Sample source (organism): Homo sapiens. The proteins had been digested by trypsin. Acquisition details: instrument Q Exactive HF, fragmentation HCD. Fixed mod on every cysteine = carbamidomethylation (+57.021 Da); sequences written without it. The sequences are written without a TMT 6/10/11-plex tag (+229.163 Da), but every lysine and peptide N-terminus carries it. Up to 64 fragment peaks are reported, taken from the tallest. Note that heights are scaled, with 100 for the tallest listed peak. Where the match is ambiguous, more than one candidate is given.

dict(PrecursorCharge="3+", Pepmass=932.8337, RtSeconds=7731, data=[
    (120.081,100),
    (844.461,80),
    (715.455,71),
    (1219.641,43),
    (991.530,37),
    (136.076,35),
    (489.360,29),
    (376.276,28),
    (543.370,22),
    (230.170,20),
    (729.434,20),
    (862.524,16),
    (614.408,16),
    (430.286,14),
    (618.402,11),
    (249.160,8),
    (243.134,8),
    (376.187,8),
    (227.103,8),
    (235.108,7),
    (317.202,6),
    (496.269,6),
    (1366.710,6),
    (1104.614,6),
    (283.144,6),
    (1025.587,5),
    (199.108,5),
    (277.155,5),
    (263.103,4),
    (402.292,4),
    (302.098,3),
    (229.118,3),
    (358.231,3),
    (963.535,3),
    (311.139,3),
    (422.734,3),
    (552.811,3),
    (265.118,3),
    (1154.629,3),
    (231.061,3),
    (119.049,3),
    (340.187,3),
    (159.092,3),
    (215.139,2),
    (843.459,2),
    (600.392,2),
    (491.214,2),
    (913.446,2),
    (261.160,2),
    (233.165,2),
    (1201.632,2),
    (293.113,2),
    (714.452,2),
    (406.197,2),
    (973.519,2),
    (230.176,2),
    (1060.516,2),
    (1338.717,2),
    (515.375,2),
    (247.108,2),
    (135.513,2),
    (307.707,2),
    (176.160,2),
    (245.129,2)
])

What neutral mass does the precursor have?
2795.479 Da, found by subtracting 1.00728 from the m/z and multiplying the difference by 3.

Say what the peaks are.
imm F 120.081, b6 844.461, y4 715.455, b9 1219.641, b7 991.530, imm Y 136.076, y2 489.360, y1 376.276, b3 543.370, intact tag 230.170, b5 729.434, y5 862.524, b4 614.408, b2 430.286, y3 618.402, internal-YL-CO 249.160, internal-LE 243.134, internal-DFL 376.187, internal-PE 227.103, internal-DF-CO 235.108, b1 317.202, b10 1366.710, b8 1104.614, internal-FY-CO 283.144, y6 1025.587, internal-PE-CO 199.108, internal-YL 277.155, internal-DF 263.103, a2 402.292, internal-ADD 302.098, internal-LD 229.118, y4++ 358.231, a7 963.535, internal-FY 311.139, internal-EY-CO 265.118, y7 1154.629, internal-DD 231.061, internal-PEL 340.187, internal-LE-CO 215.139, y3-H2O 600.392, internal-DDFL 491.214, internal-FL 261.160, internal-FL-CO 233.165, b9-H2O 1201.632, internal-EY 293.113, internal-YLE 406.197, b7-H2O 973.519, a10 1338.717, a3 515.375, internal-FP 245.129

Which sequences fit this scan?
1. SILADDFLDFYLEYFPELK 99%

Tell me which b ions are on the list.
b1, b2, b3, b4, b5, b6, b7, b8, b9 and b10.

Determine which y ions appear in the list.
y1, y2, y3, y4, y5, y6 and y7.

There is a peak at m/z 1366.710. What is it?
Peak at m/z 1366.710, assigned b10: the first 10 residues (SILADDFLDF), charge 1+.

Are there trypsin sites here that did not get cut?
Zero.